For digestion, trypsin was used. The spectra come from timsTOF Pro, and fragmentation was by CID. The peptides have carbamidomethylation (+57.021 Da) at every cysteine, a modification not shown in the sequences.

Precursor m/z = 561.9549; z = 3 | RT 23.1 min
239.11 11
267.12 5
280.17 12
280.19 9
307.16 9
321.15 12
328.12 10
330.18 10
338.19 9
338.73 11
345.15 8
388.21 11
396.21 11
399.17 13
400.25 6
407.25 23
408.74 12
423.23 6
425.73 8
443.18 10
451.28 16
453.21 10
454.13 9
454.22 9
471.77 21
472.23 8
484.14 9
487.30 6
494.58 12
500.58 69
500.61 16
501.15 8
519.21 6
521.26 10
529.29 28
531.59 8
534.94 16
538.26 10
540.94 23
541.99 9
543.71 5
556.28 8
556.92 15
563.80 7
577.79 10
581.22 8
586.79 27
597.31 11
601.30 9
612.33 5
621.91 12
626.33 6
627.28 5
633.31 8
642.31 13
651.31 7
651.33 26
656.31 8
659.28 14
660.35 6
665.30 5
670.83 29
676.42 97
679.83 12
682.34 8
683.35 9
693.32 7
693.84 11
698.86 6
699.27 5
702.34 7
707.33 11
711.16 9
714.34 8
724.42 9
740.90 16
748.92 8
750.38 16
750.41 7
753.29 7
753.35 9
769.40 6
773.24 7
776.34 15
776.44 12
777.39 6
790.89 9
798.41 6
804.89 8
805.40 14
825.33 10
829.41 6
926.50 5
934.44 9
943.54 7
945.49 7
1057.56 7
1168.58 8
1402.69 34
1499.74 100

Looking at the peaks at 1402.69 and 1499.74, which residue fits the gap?
Between the peaks lies a gap of 97.05, matching proline (P), for which the residue mass is 97.05.

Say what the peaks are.
y2 338.19, y3 451.28, y5 676.42, y6^2 407.25, y7^2 471.77, y8 1057.56, y9^2 586.79, y10^2 651.31, y11 1402.69, y12 1499.74, y12^2 750.38, y12^3 500.58, y9-H2O^2 577.79, y10-H2O^2 642.31, y11-NH3^2 693.32, y13-NH3^2 798.41, precursor-NH3^3 556.28, PTEN(deam) internal 443.18

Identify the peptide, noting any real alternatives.
ALPTEN(deam)DEHPKIYR
How sure: 0.85